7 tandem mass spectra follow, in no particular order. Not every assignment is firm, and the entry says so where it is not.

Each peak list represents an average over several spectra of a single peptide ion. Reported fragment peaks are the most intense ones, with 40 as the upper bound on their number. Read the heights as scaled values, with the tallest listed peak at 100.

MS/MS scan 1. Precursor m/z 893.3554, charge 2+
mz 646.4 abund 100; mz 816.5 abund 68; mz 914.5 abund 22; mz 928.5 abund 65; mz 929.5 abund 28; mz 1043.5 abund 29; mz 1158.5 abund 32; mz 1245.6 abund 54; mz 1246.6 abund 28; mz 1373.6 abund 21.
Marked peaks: y8+ (646.4), y12-H3PO4+ (928.5), y12-H3PO4+ M+1 (929.5), y13-H3PO4+ (1043.5), y14-H3PO4+ (1158.5), y15-H3PO4+ (1245.6), y15-H3PO4+ M+1 (1246.6), y17-H3PO4+ (1373.6)
Possible sequences:
1. AATAGASDDGGS[Phospho]VGGGGGGER | 85%

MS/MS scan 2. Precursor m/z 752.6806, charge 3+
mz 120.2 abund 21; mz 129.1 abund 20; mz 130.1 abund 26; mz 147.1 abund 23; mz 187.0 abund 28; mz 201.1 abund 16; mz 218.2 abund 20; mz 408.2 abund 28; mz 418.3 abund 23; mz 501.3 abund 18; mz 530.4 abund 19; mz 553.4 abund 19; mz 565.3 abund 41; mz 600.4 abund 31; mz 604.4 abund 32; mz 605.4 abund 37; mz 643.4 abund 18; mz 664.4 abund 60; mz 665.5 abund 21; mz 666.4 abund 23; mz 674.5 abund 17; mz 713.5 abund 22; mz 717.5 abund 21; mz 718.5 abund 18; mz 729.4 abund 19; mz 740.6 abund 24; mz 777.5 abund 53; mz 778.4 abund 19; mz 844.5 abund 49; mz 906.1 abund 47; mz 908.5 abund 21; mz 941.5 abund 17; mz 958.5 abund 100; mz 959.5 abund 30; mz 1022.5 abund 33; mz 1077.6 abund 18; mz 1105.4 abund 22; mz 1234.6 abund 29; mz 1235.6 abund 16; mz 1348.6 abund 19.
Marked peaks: immonium F (120.2), y1-H2O+ (129.1), y1-NH3+ (130.1), y1+ (147.1), y2+ (218.2), y4+ (418.3), b9++ (553.4), y5+ (565.3), y6+ (664.4), y6+ M+1 (665.5), b6+ (729.4), b12++ (740.6), y7+ (777.5), y7+ M+1 (778.4), b7+ (844.5), y8+ (908.5), b8-NH3+ (941.5), b8+ (958.5), b8+ M+1 (959.5), y9+ (1022.5), b9+ (1105.4), b10+ (1234.6), b10+ M+1 (1235.6), b11+ (1348.6)
Possible sequences:
1. DVQRDDDNFENMLVM[Oxidation]SIAK | 99%

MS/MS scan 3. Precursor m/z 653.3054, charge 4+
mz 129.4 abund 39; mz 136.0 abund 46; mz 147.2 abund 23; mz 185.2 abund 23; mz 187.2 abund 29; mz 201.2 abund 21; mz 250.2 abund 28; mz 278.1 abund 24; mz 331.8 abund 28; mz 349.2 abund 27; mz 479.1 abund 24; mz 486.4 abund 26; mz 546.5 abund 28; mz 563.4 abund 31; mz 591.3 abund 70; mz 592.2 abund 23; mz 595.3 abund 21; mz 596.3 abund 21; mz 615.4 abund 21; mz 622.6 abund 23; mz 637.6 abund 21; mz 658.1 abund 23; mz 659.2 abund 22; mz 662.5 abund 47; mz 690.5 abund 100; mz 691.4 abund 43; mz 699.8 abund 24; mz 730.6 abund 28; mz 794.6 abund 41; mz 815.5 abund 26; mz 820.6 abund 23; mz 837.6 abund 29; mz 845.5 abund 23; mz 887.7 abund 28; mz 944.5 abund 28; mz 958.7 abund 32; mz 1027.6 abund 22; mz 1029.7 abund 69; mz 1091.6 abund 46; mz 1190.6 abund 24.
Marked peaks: y1+ (147.2), y2+ (278.1), y3+ (349.2), y4+ (486.4), y9++ (546.5), b5+ (591.3), b5+ M+1 (592.2), y5+ (615.4), b6+ (690.5), b6+ M+1 (691.4), y13++ (730.6), y15++ (794.6), y7+ (815.5), b7+ (837.6), y17++ (887.7), y8+ (944.5), y9+ (1091.6), y10+ (1190.6)
Possible sequences:
1. DRDGFVM[Oxidation]GEGAGVLVM[Oxidation]ESLEHAMK | 99%

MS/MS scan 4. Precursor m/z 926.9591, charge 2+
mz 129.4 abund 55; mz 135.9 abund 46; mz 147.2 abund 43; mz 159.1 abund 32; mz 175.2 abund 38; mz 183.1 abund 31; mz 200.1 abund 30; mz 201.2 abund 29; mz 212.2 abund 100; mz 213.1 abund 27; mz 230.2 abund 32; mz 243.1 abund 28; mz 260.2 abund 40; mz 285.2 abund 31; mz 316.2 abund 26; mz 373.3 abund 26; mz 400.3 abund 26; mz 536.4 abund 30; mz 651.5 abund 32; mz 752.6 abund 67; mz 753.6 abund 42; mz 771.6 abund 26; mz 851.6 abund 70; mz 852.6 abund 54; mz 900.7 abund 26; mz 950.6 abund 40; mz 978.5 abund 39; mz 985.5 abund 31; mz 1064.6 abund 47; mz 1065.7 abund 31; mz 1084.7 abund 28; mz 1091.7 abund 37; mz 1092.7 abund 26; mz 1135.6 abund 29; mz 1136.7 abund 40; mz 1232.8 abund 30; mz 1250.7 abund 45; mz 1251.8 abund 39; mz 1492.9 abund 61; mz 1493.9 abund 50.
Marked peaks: immonium Y (135.9), y1+ (147.2), b2+ (159.1), b3-H2O+ (212.2), b3+ (230.2), y2-NH3+ (243.1), y2+ (260.2), y3+ (373.3), b5-H2O+ (400.3), y4+ (536.4), y5+ (651.5), y6+ (752.6), y6+ M+1 (753.6), y7+ (851.6), y8+ (950.6), y9+ (1064.6), y9+ M+1 (1065.7), y10+ (1135.6), y11+ (1250.7), y11+ M+1 (1251.8), y14+ (1492.9), y14+ M+1 (1493.9)
Possible sequences:
1. ASAMGGQDANVVTDYILK | 99%

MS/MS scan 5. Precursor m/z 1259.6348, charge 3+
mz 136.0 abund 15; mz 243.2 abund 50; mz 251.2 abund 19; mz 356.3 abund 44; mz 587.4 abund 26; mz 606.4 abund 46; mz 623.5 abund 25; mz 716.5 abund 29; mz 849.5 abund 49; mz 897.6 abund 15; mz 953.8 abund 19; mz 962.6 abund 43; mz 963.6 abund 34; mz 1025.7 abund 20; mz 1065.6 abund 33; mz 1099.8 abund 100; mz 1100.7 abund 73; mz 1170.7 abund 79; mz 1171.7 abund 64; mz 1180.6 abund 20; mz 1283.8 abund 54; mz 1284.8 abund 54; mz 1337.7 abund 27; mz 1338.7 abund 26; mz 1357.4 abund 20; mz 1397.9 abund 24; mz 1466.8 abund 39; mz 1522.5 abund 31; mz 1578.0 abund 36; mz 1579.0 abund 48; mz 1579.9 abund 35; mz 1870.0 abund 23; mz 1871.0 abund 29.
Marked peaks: b2+ (243.2), b3+ (356.3), b5+ (606.4), b6-H2O+ (716.5), y7+ (849.5), y8+ (962.6), y8+ M+1 (963.6), b9+ (1065.6), y19++ or y9+ (1099.8), y10+ (1170.7), y10+ M+1 (1171.7), b10+ (1180.6), y11+ (1283.8), y11+ M+1 (1284.8), b13+ (1466.8), y27++ (1522.5), b28++ (1579.0), y16+ (1870.0), y16+ M+1 (1871.0)
Possible sequences:
1. ELLLHQESDN[Deamidated]SAQLSQIDTEQLLAHLVETEMIK | 75%
2. ELLLHQESDNSAQ[Deamidated]LSQIDTEQLLAHLVETEMIK | 15%

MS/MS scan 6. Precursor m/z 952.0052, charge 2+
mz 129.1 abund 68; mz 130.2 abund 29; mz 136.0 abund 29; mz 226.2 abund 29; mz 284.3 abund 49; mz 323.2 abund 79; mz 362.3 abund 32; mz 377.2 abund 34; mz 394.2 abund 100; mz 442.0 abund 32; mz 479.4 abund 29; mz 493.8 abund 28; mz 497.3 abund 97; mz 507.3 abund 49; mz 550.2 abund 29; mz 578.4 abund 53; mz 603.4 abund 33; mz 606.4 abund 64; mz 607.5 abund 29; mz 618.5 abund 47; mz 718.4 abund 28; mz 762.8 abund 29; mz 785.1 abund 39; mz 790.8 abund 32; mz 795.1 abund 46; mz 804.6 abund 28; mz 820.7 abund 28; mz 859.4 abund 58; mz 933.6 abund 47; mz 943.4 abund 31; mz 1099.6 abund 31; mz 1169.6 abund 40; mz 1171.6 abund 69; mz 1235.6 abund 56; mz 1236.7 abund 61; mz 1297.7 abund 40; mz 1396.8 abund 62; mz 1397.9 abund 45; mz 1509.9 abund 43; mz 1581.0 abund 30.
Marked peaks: y1-H2O+ (129.1), b3+ (323.2), y3+ (362.3), b4-NH3+ (377.2), b4+ (394.2), a5+ (479.4), b5+ (507.3), b10++ (550.2), y5+ (578.4), b6+ (606.4), b6+ M+1 (607.5), y7+ (804.6), y15++ (859.4), y8+ (933.6), prec-H2O++ (943.4), b10+ (1099.6), y10+ (1169.6), y11+ (1297.7), y12+ (1396.8), y12+ M+1 (1397.9), y13+ (1509.9), y14+ (1581.0)
Possible sequences:
1. ANHAIVQHVEILSESQK | 99%

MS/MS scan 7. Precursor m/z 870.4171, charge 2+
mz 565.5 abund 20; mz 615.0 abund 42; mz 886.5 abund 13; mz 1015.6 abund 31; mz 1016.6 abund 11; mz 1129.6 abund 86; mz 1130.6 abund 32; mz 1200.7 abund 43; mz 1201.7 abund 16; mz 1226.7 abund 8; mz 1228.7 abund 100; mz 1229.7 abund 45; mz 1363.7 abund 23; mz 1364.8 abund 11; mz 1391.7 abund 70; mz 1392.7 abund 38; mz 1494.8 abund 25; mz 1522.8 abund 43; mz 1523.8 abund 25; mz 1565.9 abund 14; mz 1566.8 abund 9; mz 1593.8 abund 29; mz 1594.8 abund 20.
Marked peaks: b10++ (565.5), b11++ (615.0), b8+ (886.5), b9+ (1015.6), b9+ M+1 (1016.6), b10+ (1129.6), b10+ M+1 (1130.6), y10+ (1226.7), b11+ (1228.7), b11+ M+1 (1229.7), a12+ (1363.7), b12+ (1391.7), b12+ M+1 (1392.7), a13+ (1494.8), b13+ (1522.8), b13+ M+1 (1523.8), a14+ (1565.9), b14+ (1593.8), b14+ M+1 (1594.8)
Possible sequences:
1. [Acetyl]-ASAELSREENVYMAK | 99%

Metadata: organism=Zea mays. Fragmentation used: HCD. Fragments were measured at unit resolution, so match them within 0.5 m/z.